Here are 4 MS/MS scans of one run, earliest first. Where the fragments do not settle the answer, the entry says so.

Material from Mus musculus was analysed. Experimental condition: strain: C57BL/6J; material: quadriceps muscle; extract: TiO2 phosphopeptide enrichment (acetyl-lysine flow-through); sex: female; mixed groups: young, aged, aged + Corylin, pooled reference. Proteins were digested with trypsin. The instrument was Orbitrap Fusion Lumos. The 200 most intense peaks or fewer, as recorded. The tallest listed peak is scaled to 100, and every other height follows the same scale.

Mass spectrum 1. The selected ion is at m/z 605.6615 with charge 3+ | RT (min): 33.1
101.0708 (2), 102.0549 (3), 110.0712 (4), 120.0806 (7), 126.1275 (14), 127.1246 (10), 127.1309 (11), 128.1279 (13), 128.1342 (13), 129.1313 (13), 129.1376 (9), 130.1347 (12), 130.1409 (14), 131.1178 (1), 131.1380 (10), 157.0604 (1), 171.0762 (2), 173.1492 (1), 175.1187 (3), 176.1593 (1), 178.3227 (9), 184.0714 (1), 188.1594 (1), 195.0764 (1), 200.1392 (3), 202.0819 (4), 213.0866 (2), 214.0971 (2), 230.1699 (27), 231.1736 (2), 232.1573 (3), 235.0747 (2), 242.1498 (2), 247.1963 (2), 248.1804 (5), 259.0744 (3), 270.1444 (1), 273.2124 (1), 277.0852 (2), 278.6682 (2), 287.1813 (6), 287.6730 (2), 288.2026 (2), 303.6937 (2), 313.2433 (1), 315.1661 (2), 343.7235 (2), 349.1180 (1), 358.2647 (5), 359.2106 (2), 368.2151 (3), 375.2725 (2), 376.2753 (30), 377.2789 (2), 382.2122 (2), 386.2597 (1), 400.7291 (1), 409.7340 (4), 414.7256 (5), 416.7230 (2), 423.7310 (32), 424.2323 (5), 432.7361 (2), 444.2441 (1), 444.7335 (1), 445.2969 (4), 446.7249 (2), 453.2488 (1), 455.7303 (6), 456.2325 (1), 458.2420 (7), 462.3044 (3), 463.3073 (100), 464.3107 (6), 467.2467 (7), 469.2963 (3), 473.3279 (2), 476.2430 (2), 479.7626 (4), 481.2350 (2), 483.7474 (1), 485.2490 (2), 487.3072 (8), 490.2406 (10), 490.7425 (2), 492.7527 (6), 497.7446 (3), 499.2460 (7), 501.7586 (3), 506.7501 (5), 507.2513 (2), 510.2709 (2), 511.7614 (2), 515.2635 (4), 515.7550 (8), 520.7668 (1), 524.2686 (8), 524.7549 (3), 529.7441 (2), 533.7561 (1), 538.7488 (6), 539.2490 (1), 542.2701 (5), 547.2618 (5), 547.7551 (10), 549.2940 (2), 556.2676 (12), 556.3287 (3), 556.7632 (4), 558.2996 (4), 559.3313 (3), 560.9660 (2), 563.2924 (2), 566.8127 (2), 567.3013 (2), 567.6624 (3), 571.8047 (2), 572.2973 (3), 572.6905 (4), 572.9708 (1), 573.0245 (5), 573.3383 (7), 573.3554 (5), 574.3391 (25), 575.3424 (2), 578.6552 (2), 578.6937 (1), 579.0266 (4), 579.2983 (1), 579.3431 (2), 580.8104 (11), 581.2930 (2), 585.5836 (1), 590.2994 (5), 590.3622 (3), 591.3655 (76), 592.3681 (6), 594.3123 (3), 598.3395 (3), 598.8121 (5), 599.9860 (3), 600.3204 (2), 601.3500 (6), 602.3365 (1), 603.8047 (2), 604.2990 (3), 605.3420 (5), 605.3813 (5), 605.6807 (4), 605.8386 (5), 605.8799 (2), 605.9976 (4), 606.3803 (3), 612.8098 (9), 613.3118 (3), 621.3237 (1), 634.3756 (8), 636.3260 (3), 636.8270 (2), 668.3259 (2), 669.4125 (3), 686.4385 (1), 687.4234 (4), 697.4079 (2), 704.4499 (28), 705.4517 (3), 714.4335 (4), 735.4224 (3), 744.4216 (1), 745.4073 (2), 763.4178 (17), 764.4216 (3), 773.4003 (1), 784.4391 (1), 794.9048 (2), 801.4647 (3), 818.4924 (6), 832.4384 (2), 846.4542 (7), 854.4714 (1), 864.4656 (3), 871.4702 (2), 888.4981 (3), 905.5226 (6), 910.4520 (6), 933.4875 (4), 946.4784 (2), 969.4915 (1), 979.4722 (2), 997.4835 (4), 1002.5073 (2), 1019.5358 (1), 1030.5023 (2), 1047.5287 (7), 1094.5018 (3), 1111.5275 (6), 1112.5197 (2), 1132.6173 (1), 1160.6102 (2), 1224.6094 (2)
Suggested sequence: (tmt)-KEFEM(ox)SNLQSK(tmt) - fairly confident / K(tmt)EFEM(ox)SNLQSK(tmt) - doubtful
Bonds covered: 10 of 10 | Neutral mass: 1813.963 Da | Order taken from the database: none
What each peak is for the leading candidate:
| m/z | ion |
|---|---|
| 101.0708 | immonium Q |
| 102.0549 | immonium E |
| 120.0806 | immonium F |
| 126.1275 | tag reporter |
| 127.1246 | tag reporter |
| 127.1309 | tag reporter |
| 128.1279 | tag reporter |
| 128.1342 | tag reporter |
| 129.1313 | tag reporter |
| 129.1376 | tag reporter |
| 130.1347 | tag reporter |
| 130.1409 | tag reporter |
| 131.1380 | tag reporter |
| 184.0714 | int SN-H2O |
| 202.0819 | int SN |
| 230.1699 | tag ion |
| 231.1736 | tag ion iso1 |
| 232.1573 | y2(2+) |
| 235.0747 | int M(ox)S |
| 242.1498 | int LQ |
| 259.0744 | int EM(ox)-H2O |
| 277.0852 | int EM(ox) |
| 287.1813 | y3-H2O(2+) |
| 287.6730 | y3-NH3(2+) |
| 315.1661 | int SNL |
| 343.7235 | y4-H2O(2+) |
| 349.1180 | int M(ox)SN |
| 358.2647 | b1 |
| 376.2753 | y1 |
| 377.2789 | y1 iso1 |
| 382.2122 | b4(2+) |
| 445.2969 | y2-H2O |
| 446.7249 | b5-H2O(2+) |
| 455.7303 | b5(2+) |
| 456.2325 | b5(2+) iso1 |
| 463.3073 | y2 |
| 464.3107 | y2 iso1 |
| 469.2963 | b2-H2O |
| 487.3072 | b2 |
| 490.2406 | b6-H2O(2+) |
| 490.7425 | b6-H2O(2+) iso1 |
| 499.2460 | b6(2+) |
| 547.2618 | b7-H2O(2+) |
| 547.7551 | b7-NH3(2+) |
| 556.2676 | b7(2+) |
| 573.3554 | y3-H2O |
| 574.3391 | y3-NH3 |
| 575.3424 | y3-NH3 iso1 |
| 591.3655 | y3 |
| 592.3681 | y3 iso1 |
| 599.9860 | precursor-NH3(3+) |
| 600.3204 | precursor-NH3(3+) iso1 |
| 603.8047 | b8-H2O(2+) |
| 612.8098 | b8(2+) |
| 613.3118 | b8(2+) iso1 |
| 634.3756 | b3 |
| 668.3259 | b9-NH3(2+) |
| 686.4385 | y4-H2O |
| 687.4234 | y4-NH3 |
| 704.4499 | y4 |
| 705.4517 | y4 iso1 |
| 735.4224 | a4 |
| 745.4073 | b4-H2O |
| 763.4178 | b4 |
| 764.4216 | b4 iso1 |
| 801.4647 | y5-NH3 |
| 818.4924 | y5 |
| 846.4542 | b5-CH4SO |
| 888.4981 | y6-NH3 |
| 905.5226 | y6 |
| 910.4520 | b5 |
| 933.4875 | b6-CH4SO |
| 969.4915 | a6 |
| 979.4722 | b6-H2O |
| 997.4835 | b6 |
| 1047.5287 | b7-CH4SO |
| 1094.5018 | b7-NH3 |
| 1111.5275 | b7 |
| 1160.6102 | b8-CH4SO |
| 1224.6094 | b8 |

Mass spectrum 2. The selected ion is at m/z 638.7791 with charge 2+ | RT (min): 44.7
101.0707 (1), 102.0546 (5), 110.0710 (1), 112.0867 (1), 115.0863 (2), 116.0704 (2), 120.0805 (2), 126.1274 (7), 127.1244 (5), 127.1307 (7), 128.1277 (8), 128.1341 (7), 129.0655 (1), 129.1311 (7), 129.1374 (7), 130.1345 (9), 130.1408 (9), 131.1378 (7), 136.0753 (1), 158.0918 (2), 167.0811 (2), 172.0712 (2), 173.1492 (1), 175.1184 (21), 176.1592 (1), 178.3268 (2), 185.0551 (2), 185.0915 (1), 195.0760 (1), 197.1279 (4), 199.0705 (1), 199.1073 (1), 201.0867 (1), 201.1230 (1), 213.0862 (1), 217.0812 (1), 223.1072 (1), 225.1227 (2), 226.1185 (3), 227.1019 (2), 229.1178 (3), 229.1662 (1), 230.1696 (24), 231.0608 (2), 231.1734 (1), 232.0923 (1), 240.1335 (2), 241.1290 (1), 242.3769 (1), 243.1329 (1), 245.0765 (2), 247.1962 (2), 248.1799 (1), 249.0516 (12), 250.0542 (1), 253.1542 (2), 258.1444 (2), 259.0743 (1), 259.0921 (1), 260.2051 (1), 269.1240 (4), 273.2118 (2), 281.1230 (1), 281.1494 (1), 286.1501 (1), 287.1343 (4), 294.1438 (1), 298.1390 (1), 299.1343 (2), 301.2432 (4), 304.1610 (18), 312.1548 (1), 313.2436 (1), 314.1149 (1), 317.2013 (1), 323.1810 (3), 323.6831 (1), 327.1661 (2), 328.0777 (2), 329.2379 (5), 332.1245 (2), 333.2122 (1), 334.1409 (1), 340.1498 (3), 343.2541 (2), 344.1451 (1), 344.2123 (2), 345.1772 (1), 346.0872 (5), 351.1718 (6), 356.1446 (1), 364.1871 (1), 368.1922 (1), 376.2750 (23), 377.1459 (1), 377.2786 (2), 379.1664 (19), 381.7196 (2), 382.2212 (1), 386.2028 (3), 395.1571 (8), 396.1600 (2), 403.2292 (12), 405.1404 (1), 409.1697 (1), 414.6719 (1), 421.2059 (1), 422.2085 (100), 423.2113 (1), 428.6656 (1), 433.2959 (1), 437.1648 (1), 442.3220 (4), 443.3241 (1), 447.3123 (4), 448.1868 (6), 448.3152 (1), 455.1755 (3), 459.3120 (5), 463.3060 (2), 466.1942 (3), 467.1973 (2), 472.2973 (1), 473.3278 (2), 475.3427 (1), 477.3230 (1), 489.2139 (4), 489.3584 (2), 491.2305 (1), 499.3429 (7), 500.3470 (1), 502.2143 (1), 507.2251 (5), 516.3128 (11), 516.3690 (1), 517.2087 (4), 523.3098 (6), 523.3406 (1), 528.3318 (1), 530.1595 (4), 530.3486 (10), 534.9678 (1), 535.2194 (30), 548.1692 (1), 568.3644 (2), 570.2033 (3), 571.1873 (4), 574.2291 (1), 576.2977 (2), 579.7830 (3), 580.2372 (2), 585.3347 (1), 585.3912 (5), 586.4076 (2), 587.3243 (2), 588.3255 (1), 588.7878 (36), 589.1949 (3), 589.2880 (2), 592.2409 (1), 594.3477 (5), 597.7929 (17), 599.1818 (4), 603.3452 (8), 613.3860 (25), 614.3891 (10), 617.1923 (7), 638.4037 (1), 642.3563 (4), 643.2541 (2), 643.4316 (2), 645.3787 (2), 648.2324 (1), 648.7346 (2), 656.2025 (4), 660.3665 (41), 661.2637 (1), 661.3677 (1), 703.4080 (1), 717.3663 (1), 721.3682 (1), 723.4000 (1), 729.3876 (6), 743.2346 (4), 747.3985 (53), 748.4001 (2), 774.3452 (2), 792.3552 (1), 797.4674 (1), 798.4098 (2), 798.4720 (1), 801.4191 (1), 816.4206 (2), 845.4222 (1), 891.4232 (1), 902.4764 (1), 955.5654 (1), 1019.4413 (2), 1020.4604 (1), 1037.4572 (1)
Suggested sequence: (tmt)-C(mmts)C(mmts)SGSLVER as its M+2 isotope - confident
Bonds covered: 8 of 8 | Neutral mass: 1275.544 Da (M+2 peak) | Order taken from the database: none
What each peak is:
| m/z | ion |
|---|---|
| 102.0546 | immonium E |
| 112.0867 | immonium R-NH3 |
| 126.1274 | tag reporter |
| 127.1244 | tag reporter |
| 127.1307 | tag reporter |
| 128.1277 | tag reporter |
| 128.1341 | tag reporter |
| 129.1311 | tag reporter |
| 129.1374 | tag reporter |
| 130.1345 | tag reporter |
| 130.1408 | tag reporter |
| 131.1378 | tag reporter |
| 158.0918 | y1-NH3 |
| 175.1184 | y1 |
| 230.1696 | tag ion |
| 231.1734 | tag ion iso1 |
| 232.0923 | int SGS |
| 240.1335 | int GSL-H2O |
| 258.1444 | int GSL |
| 286.1501 | y2-H2O |
| 287.1343 | y2-NH3 |
| 304.1610 | y2 |
| 345.1772 | int SGSL |
| 351.1718 | a1 |
| 379.1664 | b1 |
| 386.2028 | y3-NH3 |
| 403.2292 | y3 |
| 516.3128 | y4 |
| 585.3347 | y5-H2O |
| 603.3452 | y5 |
| 642.3563 | y6-H2O |
| 660.3665 | y6 |
| 661.3677 | y6 iso1 |
| 729.3876 | y7-H2O |
| 747.3985 | y7 |
| 748.4001 | y7 iso1 |

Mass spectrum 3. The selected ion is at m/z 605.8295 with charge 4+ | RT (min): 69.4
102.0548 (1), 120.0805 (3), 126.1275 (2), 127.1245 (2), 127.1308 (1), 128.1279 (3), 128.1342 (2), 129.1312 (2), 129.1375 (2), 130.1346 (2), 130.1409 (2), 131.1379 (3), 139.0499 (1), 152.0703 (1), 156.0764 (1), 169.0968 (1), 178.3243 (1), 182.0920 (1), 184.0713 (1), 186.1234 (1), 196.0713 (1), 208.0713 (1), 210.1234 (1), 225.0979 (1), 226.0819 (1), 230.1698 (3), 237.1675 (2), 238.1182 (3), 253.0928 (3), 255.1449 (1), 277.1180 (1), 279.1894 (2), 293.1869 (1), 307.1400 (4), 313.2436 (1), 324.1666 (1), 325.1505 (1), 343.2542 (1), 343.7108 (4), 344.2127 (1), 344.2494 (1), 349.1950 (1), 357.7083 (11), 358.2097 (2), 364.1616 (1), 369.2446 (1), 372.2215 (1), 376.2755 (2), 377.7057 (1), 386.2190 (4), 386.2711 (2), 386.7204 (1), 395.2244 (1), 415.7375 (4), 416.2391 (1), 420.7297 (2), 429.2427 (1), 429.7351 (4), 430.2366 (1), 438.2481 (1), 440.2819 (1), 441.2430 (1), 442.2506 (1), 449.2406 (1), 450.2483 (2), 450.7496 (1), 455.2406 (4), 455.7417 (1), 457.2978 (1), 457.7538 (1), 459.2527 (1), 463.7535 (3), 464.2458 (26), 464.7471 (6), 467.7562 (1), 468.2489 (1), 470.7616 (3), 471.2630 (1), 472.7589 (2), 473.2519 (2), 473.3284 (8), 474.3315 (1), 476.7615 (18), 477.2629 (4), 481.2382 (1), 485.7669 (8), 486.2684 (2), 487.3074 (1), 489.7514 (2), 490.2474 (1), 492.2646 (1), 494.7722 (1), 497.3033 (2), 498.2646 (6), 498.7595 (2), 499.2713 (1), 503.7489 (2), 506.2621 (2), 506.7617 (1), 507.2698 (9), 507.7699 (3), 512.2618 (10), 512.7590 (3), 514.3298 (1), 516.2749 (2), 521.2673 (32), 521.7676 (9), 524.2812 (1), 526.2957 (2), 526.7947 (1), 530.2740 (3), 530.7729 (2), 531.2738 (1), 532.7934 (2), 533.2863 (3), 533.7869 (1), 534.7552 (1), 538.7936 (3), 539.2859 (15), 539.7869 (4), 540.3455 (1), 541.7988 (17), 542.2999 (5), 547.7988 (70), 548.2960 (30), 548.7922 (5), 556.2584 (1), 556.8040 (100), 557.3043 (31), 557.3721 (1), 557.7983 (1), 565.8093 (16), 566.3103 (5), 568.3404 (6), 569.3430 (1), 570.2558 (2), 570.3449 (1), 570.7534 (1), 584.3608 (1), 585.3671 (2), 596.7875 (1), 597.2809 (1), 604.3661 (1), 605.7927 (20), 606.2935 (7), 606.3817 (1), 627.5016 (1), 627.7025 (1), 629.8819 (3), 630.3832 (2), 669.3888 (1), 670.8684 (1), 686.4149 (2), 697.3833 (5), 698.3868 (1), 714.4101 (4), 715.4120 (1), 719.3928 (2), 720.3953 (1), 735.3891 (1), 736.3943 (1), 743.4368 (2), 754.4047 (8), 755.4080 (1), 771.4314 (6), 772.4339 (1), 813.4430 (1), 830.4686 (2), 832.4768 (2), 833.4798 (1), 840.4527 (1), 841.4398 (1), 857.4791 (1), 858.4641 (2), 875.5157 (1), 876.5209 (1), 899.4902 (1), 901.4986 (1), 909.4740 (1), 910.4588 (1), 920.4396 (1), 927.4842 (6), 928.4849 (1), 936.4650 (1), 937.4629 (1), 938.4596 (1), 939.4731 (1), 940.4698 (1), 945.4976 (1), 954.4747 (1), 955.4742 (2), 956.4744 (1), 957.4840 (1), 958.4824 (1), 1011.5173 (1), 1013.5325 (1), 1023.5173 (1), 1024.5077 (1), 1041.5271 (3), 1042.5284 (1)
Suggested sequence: no confident match
Neutral mass: 2419.289 Da

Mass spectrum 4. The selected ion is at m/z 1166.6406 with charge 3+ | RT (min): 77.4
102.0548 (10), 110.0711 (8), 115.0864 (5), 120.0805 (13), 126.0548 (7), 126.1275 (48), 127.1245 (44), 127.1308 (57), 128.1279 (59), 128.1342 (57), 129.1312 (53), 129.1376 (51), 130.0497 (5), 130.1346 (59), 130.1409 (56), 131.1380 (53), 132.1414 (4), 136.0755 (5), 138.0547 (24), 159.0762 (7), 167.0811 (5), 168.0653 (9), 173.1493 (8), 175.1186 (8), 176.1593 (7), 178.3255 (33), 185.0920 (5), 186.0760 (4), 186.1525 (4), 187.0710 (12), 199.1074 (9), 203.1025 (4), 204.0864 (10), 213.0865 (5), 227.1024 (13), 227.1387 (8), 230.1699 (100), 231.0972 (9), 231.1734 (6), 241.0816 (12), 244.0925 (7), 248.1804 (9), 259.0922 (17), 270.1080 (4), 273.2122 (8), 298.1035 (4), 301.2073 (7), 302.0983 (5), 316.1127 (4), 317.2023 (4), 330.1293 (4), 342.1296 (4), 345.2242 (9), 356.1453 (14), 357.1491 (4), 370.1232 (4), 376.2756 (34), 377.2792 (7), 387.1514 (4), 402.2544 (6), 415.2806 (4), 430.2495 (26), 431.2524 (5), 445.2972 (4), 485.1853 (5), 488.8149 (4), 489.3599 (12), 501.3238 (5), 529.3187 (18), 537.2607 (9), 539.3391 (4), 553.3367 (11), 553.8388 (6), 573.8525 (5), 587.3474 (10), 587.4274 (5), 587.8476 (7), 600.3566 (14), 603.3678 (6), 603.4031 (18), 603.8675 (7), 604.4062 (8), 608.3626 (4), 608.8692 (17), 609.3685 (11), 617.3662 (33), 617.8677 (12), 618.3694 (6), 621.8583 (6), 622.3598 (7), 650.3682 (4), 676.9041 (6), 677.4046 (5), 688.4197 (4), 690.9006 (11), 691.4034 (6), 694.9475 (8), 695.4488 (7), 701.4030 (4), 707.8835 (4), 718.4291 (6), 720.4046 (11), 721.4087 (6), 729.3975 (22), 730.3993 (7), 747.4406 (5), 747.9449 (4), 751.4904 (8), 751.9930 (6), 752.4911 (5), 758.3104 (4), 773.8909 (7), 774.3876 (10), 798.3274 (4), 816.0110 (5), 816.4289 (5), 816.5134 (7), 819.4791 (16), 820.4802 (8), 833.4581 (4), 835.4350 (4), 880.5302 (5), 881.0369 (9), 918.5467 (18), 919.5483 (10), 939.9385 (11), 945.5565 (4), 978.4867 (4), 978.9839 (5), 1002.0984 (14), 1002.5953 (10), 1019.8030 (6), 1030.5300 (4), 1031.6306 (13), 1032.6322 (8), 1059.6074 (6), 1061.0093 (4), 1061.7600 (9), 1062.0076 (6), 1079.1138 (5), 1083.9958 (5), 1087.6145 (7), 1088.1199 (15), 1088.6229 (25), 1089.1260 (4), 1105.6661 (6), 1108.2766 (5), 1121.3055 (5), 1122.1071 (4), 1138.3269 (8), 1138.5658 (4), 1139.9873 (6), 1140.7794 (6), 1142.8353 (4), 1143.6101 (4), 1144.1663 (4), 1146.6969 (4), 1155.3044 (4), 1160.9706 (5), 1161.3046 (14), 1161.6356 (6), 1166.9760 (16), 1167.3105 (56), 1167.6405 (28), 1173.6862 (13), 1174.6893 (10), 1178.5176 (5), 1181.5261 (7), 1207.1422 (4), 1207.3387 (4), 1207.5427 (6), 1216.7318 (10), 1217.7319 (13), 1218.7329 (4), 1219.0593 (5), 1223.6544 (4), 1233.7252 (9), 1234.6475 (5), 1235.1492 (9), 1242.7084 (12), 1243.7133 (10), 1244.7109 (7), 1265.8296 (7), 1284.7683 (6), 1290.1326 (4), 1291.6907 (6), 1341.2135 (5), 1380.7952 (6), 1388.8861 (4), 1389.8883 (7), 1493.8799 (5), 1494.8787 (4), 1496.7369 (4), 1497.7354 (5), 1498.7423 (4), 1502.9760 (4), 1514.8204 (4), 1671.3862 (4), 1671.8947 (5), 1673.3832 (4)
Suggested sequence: (tmt)-AEVAESK(tmt)C(mmts)GDLEEELK(tmt)IVTN(deam)NLK(tmt) as its M+2 isotope - fairly confident
Bonds covered: 19 of 22 | Neutral mass: 3496.900 Da (M+2 peak) | Order taken from the database: G9-E12
What each peak is:
| m/z | ion |
|---|---|
| 102.0548 | immonium E |
| 126.1275 | tag reporter |
| 127.1245 | tag reporter |
| 127.1308 | tag reporter |
| 128.1279 | tag reporter |
| 128.1342 | tag reporter |
| 129.1312 | tag reporter |
| 129.1376 | tag reporter |
| 130.1346 | tag reporter |
| 130.1409 | tag reporter |
| 131.1380 | tag reporter |
| 132.1414 | tag reporter iso1 |
| 230.1699 | tag ion |
| 231.1734 | tag ion iso1 |
| 273.2122 | a1 |
| 301.2073 | b1 |
| 376.2756 | y1 |
| 377.2792 | y1 iso1 |
| 402.2544 | a2 |
| 430.2495 | b2 |
| 431.2524 | b2 iso1 |
| 489.3599 | y2 |
| 501.3238 | a3 |
| 529.3187 | b3 |
| 587.3474 | b7(2+) |
| 587.8476 | b7(2+) iso1 |
| 600.3566 | b4 |
| 603.4031 | y3 |
| 604.4062 | y3 iso1 |
| 694.9475 | y8(2+) |
| 695.4488 | y8(2+) iso1 |
| 701.4030 | y4-NH3 |
| 718.4291 | y4 |
| 729.3975 | b5 |
| 730.3993 | b5 iso1 |
| 751.4904 | y9(2+) |
| 751.9930 | y9(2+) iso1 |
| 752.4911 | y9(2+) iso2 |
| 816.0110 | y10(2+) |
| 816.4289 | b6 |
| 816.5134 | y10(2+) iso1 |
| 819.4791 | y5 |
| 820.4802 | y5 iso1 |
| 880.5302 | y11(2+) |
| 881.0369 | y11(2+) iso1 |
| 918.5467 | y6 |
| 919.5483 | y6 iso1 |
| 1031.6306 | y7 |
| 1032.6322 | y7 iso1 |
| 1079.1138 | y15-NH3(2+) |
| 1087.6145 | y15(2+) |
| 1088.1199 | y15(2+) iso1 |
| 1088.6229 | y15(2+) iso2 |
| 1089.1260 | y15(2+) iso3 |
| 1173.6862 | b7 |
| 1174.6893 | b7 iso1 |
| 1388.8861 | y8 |
| 1389.8883 | y8 iso1 |